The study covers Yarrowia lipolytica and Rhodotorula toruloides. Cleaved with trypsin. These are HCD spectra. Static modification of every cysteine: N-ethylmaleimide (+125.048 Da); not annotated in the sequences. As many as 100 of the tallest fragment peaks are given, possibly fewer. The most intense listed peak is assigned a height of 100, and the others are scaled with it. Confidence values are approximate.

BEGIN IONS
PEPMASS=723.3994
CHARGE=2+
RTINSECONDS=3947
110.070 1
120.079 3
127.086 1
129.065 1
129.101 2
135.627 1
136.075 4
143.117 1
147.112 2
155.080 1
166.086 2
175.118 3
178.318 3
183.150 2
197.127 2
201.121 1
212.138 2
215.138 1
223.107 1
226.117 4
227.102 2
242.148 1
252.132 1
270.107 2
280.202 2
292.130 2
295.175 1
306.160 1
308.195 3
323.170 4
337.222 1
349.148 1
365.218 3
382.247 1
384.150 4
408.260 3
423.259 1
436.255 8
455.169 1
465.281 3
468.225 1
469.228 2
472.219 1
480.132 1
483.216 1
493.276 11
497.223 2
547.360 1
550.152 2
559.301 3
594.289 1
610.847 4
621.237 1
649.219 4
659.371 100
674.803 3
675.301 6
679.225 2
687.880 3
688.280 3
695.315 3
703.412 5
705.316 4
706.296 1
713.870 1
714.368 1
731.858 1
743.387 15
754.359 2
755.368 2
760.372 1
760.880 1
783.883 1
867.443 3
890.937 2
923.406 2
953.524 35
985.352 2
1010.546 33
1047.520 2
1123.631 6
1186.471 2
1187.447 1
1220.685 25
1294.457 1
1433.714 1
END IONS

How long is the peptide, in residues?
A total of 15 residues.

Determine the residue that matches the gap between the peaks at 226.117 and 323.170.
Measured gap 97.053 versus residue mass 97.053: a match to proline (P).

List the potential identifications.
AGPPIGPLPSPGVMR
Posterior probability: 0.99

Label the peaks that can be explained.
127.09: int GP-CO; 129.07: b2; 155.08: int GP; 175.12: y1; 226.12: b3; 252.13: int GPP; 295.18: a4; 306.16: y2; 308.20: int PPI; 323.17: b4; 365.22: int GPPI; 408.26: a5; 436.26: b5; 465.28: a6; 493.28: b6; 559.30: y5; 610.85: y12^2+; 659.37: y13^2+; 687.88: y14^2+; 703.41: b8; 743.39: y7; 953.52: y9; 1010.55: y10; 1123.63: y11; 1220.69: y12

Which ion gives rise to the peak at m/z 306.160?
m/z 306.160 is y2: the last 2 residues (MR), charge 1+.

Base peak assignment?
m/z 659.371 is due to y13^2+, that is, the last 13 residues (PPIGPLPSPGVMR), charge 2+.

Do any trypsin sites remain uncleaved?
No missed sites.